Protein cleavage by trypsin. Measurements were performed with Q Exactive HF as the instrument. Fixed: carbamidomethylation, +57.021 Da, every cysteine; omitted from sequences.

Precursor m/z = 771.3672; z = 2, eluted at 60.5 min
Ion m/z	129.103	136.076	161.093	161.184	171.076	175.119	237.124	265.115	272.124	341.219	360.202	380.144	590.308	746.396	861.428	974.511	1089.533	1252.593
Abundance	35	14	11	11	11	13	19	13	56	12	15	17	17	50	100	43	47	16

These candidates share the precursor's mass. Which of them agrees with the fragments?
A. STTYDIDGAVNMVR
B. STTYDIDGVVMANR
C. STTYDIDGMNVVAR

B
Matched ions (b and y): 6 for A, 8 for B and 6 for C.

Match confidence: 0.99
Fragment assignments:
- Y immonium, 136.076
- a(2), 161.093
- b(2)-H2O, 171.076
- y(1), 175.119
- b(3)-H2O, 272.124
- y(3), 360.202
- int(TYD), 380.144
- y(5), 590.308
- y(7), 746.396
- y(8), 861.428
- y(9), 974.511
- y(10), 1089.533
- y(11), 1252.593